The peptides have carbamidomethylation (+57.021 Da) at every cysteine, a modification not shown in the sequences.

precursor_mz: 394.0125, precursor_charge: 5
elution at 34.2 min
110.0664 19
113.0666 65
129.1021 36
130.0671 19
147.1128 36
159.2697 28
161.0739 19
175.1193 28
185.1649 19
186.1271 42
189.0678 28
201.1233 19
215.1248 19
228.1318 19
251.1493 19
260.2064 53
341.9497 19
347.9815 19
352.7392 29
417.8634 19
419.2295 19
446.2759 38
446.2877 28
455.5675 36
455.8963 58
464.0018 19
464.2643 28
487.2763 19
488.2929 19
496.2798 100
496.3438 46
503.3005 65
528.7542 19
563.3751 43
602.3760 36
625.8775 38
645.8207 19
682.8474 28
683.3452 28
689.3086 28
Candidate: LNVHLVPHSHDDVGWLK - tentative, 50%; INVHLVPHSHDDVGWLK - tentative, 50%
I/L variants: identical fragment masses.
Neutral mass: 1965.026 Da
Assigned peaks for the leading candidate: y4 = 503.3005, b12 3+ M+1 = 455.8963, y2 = 260.2064, y3 = 446.2759, y1-H2O = 129.1021, y1 = 147.1128, b12 3+ = 455.5675, y5 = 602.3760, b4 = 464.2643, b12 2+ = 682.8474, b12 2+ M+1 = 683.3452, y3-NH3 2+ = 215.1248, b2 = 228.1318, y9 2+ = 528.7542, y11 2+ = 645.8207

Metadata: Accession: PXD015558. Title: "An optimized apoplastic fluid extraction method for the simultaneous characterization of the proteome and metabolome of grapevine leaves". Derived from Vitis vinifera. The study optimises a vacuum-infiltration-centrifugation method to extract apoplastic fluid from grapevine leaves for simultaneous proteome and metabolome profiling. Two cultivars, Trincadeira and Regent, were sampled from clonal plants. Proteins were fractionated by 1D gel and digested in-gel. Experimental condition: material: leaf apoplastic fluid; extract: apoplastic proteins, methanol/ammonium acetate precipitated, in-gel trypsin digest. Cleavage enzyme: trypsin. The instrument in this experiment was TripleTOF 6600.